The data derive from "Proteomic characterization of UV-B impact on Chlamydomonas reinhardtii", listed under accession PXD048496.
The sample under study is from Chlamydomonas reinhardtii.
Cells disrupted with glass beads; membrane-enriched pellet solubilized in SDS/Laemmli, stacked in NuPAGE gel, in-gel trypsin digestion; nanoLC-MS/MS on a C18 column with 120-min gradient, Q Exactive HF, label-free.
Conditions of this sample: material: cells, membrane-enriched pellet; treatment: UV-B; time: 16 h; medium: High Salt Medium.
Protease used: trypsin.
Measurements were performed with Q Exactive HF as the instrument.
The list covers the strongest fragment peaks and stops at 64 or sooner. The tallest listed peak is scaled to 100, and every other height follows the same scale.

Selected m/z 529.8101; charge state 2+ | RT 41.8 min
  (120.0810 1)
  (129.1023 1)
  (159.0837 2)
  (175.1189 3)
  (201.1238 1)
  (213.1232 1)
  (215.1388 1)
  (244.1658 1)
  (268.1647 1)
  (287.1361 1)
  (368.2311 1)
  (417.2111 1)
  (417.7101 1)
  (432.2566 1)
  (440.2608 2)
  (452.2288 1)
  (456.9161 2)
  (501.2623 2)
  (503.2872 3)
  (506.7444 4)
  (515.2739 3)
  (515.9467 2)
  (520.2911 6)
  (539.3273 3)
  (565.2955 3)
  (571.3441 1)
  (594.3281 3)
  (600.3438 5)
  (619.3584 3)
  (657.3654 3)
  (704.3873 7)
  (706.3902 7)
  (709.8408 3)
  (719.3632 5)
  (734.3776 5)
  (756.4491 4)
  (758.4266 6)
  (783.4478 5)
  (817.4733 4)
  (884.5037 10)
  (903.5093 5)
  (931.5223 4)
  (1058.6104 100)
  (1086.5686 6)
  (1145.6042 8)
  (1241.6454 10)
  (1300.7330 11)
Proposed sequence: [Formyl]-AAIRVPFTR (very low, 30%)
Peak assignments:
mz,ion
120.0810,imm(F)
175.1189,y1
440.2608,b4
520.2911,y4
539.3273,b5
619.3584,y5
758.4266,y6-NH3
783.4478,b7
884.5037,b8
1058.6104,parent